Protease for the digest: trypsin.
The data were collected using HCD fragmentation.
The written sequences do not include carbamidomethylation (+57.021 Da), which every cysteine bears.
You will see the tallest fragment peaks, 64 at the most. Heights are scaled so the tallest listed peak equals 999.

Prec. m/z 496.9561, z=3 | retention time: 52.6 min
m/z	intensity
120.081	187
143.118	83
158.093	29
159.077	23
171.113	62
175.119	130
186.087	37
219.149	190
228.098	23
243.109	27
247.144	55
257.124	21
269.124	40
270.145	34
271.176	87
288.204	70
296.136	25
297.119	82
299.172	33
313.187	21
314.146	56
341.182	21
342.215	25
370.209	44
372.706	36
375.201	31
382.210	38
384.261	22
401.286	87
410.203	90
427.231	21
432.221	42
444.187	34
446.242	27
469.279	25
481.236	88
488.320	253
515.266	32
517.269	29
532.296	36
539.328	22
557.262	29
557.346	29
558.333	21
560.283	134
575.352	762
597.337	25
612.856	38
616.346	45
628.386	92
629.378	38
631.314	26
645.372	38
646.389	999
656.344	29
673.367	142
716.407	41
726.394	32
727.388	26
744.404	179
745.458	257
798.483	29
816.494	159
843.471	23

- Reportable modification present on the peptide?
  No, there is none to report.

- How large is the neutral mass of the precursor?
  1487.846 Da; that is (m/z − 1.00728) times 3.

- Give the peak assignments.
  * 175.119 = y1 +R
* 288.204 = y2 +L
* 401.286 = y3 +L
* 488.320 = y4 +S
* 575.352 = y5 +S
* 646.389 = y6 +A
* 745.458 = y7 +V
* 816.494 = y8 +A
* 247.144 = b2 +FV
* 375.201 = b3 +Q
* 432.221 = b4 +G
* 560.283 = b6 +GA
* 673.367 = b7 +L
* 744.404 = b8 +A
* 843.471 = b9 +V
* 158.093 = y1-17
* 271.176 = y2-17
* 384.261 = y3-17
* 557.346 = y5-18
* 798.483 = y8-18
* 612.856 = y13-18(2+)
* 656.344 = b7-17
* 726.394 = b8-18
* 219.149 = a2
* 645.372 = a7
* 716.407 = a8
* 143.118 = internal-AV-28
* 159.077 = internal-AS
* 171.113 = internal-AV
* 186.087 = internal-QG
* 243.109 = internal-QGG
* 299.172 = internal-GGAL
* 313.187 = internal-GALA
* 314.146 = internal-QGGA
* 120.081 = imm. F

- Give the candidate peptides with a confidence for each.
  FVQGGALAVASSLLR
Confidence: secure, 99%
Runners-up: none close

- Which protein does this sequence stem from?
  Oxidative stress-induced growth inhibitor 1 (OSGIN1, Q9UJX0), residues 456 to 470.

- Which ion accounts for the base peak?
  m/z 646.389 is due to y6, that is, the last 6 residues (ASSLLR), charge 1+.

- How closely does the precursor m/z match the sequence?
  The deviation from the calculated m/z of 496.9559 is +0.3 ppm.

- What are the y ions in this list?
  y1, y2, y3, y4, y5, y6, y7 and y8.